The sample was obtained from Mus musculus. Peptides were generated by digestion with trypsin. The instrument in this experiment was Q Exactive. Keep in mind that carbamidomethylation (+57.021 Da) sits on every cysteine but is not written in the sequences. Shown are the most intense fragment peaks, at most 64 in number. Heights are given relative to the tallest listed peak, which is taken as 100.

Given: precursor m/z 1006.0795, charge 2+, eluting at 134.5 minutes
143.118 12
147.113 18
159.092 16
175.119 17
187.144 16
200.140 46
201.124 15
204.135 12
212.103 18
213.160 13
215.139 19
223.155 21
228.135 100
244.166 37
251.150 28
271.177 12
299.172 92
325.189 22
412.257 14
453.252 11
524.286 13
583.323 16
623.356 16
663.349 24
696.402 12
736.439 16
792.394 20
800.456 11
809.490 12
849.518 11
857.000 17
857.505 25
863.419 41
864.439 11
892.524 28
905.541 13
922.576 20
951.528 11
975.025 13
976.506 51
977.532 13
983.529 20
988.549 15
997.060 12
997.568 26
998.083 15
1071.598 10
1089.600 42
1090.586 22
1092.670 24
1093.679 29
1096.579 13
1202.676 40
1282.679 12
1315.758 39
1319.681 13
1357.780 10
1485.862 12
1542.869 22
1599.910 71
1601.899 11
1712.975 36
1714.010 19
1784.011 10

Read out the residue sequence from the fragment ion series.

Precursor m/z 1006.0795 at 2+ works out to 2010.144 Da neutral mass.

y ions: C-terminus first, starting mass water plus a proton (19.018):
y1 147.113: +128.095 = K
y2 204.135: +57.022 = G
y(n) 663.349: +459.214 = a gap of unknown composition
y(n) 792.394: +129.045 = E
y(n) 863.419: +71.025 = A
y(n) 976.506: +113.087 = L/I
y(n) 1089.600: +113.094 = L/I
y(n) 1202.676: +113.076 = L/I
y(n) 1315.758: +113.082 = L/I
y(n) 1485.862: +170.104 = possibly A + V, or G + L/I (order not shown)
y(n) 1542.869: +57.007 = G
y(n) 1599.910: +57.041 = G
y(n) 1712.975: +113.065 = L/I
y(n) 1784.011: +71.036 = A
Taking the last y ion from MH+ leaves 227.14 = possibly A + R, or L/I + N, or Q + V (order not shown)

b ions, from the N-terminus, starting at a proton (1.007):
b2 228.135: +227.128 = possibly A + R, or L/I + N, or Q + V (order not shown)
b3 299.172: +71.037 = A
b4 412.257: +113.085 = L/I
b(n) 583.323: +171.066 = possibly G + N (order not shown)
b(n) 696.402: +113.079 = L/I
b(n) 809.490: +113.088 = L/I
b(n) 922.576: +113.086 = L/I

Between the cleavages of b 583.323 and y 1485.862, by the precursor mass: 57.03 = G

The steps fix [227.128]ALGGGLLLLLAE[459.214]GK, where a mass stands for residues that they leave open. Mass does not tell L from I, so L stands for either.

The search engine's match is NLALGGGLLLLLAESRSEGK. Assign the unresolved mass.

227.128: NL, 227.127 by calculation
459.214: SRSE, 459.208 by calculation
The peptide's calculated mass is 2010.147 Da.

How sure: very high
Interpreted peaks: 147.113: y1 | 200.140: a2 | 204.135: y2 | 228.135: b2 | 271.177: a3 | 299.172: b3 | 412.257: b4 | 583.323: b7 | 663.349: y6 | 696.402: b8 | 792.394: y7 | 800.456: y16++ | 809.490: b9 | 857.000: y17++ | 857.505: y17++ 13C | 863.419: y8 | 892.524: y18++ | 905.541: b10-NH3 | 922.576: b10 | 976.506: y9 | 997.060: precursor-H2O++ | 997.568: precursor-NH3++ | 1071.598: y10-H2O | 1089.600: y10 | 1202.676: y11 | 1315.758: y12 | 1485.862: y14 | 1542.869: y15 | 1599.910: y16 | 1712.975: y17 | 1784.011: y18